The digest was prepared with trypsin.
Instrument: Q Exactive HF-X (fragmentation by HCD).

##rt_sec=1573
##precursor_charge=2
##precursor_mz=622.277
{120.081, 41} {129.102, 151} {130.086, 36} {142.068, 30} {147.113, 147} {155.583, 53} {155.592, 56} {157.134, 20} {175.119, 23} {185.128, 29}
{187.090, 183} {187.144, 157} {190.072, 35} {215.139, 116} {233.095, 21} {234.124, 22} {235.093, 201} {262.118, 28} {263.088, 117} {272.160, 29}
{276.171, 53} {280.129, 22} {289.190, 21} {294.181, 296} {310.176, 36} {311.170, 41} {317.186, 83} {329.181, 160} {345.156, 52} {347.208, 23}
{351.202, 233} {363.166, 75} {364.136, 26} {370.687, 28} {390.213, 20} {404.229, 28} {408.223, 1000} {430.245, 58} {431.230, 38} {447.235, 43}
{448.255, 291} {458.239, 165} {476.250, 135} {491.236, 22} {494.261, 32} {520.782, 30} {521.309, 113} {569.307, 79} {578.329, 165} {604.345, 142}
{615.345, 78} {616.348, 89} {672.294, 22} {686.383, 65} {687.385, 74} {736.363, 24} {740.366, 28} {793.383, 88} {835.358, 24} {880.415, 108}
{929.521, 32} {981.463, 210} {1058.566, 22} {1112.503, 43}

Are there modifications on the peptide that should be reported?
None.

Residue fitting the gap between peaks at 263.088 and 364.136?
The step is 101.048; threonine (T) has residue mass 101.048 and matches it.

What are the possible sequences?
MMTSGSTTHYK
How sure: very strong

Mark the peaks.
129.102 is y1-18, 130.086 is y1-17, 147.113 is y1, 235.093 is a2, 263.088 is b2, 310.176 is y2, 364.136 is b3, 447.235 is y3, 491.236 is y9^2, 736.363 is y6, 793.383 is y7, 880.415 is y8, 981.463 is y9, 1112.503 is y10

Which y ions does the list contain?
y1, y2, y3, y6, y7, y8, y9 and y10.

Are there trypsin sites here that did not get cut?
It has none.

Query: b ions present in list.
b2 and b3.

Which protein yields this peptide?
ADP/ATP translocase (A0A0F7SX68), residues 245 to 255.